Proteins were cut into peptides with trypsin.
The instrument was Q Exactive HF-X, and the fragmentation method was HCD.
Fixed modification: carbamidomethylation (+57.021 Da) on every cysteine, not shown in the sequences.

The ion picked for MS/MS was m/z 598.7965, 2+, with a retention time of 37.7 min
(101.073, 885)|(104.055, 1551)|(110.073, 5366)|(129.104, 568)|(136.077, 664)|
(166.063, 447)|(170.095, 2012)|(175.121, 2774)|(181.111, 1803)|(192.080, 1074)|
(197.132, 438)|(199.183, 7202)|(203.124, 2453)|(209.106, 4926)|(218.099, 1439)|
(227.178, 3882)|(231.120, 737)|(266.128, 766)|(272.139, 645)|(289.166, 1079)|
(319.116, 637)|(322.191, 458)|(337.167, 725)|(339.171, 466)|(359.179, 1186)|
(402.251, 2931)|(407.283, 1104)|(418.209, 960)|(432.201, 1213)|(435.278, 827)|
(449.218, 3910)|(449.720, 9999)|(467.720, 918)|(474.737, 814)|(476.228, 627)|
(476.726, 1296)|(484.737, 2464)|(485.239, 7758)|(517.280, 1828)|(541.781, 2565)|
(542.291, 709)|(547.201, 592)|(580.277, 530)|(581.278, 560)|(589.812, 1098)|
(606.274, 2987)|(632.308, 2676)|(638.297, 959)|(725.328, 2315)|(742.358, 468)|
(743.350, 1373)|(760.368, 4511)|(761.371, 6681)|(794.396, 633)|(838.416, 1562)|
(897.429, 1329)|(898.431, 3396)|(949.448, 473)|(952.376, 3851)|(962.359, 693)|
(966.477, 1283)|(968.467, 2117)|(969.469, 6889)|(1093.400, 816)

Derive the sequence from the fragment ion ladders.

In neutral form, the 2+ precursor at m/z 598.7965 has a mass of 1195.578 Da.

y-ion ladder, read starting at the C-terminus, from H2O plus a proton (19.018):
y1 175.121: +156.103 = R
y2 289.166: +114.045 = N
y3 418.209: +129.043 = E
y4 581.278: +163.069 = Y
y5 638.297: +57.019 = G
y6 725.328: +87.031 = S
y7 838.416: +113.088 = L/I
y8 966.477: +128.061 = Q
Spacing between the final y ion and MH+: 230.11 = a gap consistent with E + T, or M + V

b series, N-terminal end first, starting from the mass of a proton (1.007):
b2 231.120: +230.113 = a gap consistent with M + V
b3 359.179: +128.059 = Q

So far the sequence reads {230.113}QLSGYENR, with masses in place of the unread parts. L stands for leucine or isoleucine, which have the same mass.

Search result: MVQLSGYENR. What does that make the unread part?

The gap of 230.113 is MV, calculated 230.109.
Calculated mass 1195.566 Da; observed 1195.578 Da.

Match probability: 0.99
Fragment matches: b(7)-H2O = 761.37, y(1) = 175.12, a(2) = 203.12, y(6) = 725.33, y(7) = 838.42, imm M = 104.06, y(8) = 966.48, b(3) = 359.18, y(2) = 289.17, y(3) = 418.21, y(5) = 638.30, imm Q = 101.07, y(8)-H2O^2 = 474.74, b(2) = 231.12, imm Y = 136.08, y(2)-NH3 = 272.14, y(4) = 581.28, y(8)-NH3 = 949.45